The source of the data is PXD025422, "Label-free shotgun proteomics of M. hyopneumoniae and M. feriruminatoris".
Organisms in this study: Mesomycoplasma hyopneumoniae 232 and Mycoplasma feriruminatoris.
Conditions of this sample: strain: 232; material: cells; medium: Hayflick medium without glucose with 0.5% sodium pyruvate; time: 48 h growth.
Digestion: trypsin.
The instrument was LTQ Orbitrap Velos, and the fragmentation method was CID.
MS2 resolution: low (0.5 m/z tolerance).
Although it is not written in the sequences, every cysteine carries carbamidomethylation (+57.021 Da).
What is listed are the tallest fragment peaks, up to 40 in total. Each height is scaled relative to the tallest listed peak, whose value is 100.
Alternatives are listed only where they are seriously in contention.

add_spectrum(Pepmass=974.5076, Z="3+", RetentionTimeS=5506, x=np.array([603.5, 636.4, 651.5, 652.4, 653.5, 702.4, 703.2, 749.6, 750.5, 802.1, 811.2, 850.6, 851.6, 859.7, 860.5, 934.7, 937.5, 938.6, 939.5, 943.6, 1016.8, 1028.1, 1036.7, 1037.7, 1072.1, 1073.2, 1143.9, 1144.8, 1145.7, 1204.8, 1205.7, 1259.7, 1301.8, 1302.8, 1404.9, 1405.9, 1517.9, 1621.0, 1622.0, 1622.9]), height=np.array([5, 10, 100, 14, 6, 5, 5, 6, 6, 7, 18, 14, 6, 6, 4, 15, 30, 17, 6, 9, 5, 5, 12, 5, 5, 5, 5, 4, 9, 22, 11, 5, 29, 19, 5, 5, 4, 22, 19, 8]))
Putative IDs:
#1 KVIGFGQNVTNFVDTPPAVSTINFEAR: 90%
Mods: none
Error: -2.5 ppm
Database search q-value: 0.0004
Source protein: DUF1410 domain-containing protein (mhp447, Q600K8)
Observed mass: 2920.501 Da
Residues whose order the peaks leave open: K1-V13, D14-T15, P17-A18, N23-R27
What each peak is:
mz,ion
651.5,y12²⁺
937.5,y8
1301.8,y12
1204.8,y11
1621.0,b15
1622.0,b15 M+1
1302.8,y12 M+1
811.2,b15²⁺
938.6,y8 M+1
934.7,b18-H2O²⁺
850.6,y7
1036.7,y9
1205.7,y11 M+1
636.4,y5
943.6,b9 or b18²⁺
802.1,b15-H2O²⁺
859.7,b16²⁺
750.5,y14-H2O²⁺
749.6,y6
851.6,y7 M+1
1143.9,b22²⁺
1404.9,b13
1405.9,b13 M+1
1037.7,y9 M+1
1517.9,y14